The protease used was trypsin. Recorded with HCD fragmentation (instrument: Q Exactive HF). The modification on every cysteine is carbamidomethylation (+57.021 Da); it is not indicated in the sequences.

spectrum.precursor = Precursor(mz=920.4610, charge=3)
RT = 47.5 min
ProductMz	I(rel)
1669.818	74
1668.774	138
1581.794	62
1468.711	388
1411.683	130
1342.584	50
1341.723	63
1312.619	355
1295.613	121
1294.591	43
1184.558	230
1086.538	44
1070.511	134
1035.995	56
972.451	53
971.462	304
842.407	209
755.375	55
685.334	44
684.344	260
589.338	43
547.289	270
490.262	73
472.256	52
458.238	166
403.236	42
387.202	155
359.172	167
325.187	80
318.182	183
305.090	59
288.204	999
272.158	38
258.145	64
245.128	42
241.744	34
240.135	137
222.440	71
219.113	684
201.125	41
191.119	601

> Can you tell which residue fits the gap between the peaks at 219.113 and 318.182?
The peaks are 99.069 apart, matching valine (V) with residue mass 99.068.

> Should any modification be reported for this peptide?
No, none to report.

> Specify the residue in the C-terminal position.
That is arginine (R).

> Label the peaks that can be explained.
y2	288.204
b2	219.113
a2	191.119
y14	1468.711
y12	1312.619
y9	971.462
y5	547.289
y6	684.344
y11	1184.558
y8	842.407
b3	318.182
b5-H2O	458.238
b4-H2O	387.202
internal-VSA-H2O	240.135
y10	1070.511
y13	1411.683
y12-NH3	1295.613
y4	490.262
internal-VSA	258.145
y15	1581.794
y7	755.375
y4-H2O	472.256
y12-H2O	1294.591
b6	589.338
y3	403.236
internal-SL	201.125
internal-SAL	272.158

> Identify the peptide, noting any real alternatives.
AFVSALTADNTSLGVQNVESAHGSDIR
Confidence in the match: very high, 99%
Alternatives: -

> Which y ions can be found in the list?
y2, y3, y4, y5, y6, y7, y8, y9, y10, y11, y12, y13, y14 and y15.

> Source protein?
DUF410 domain protein (SMACR_07550, A0A8S8ZUD2), residues 210 to 236.

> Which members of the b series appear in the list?
b2, b3 and b6.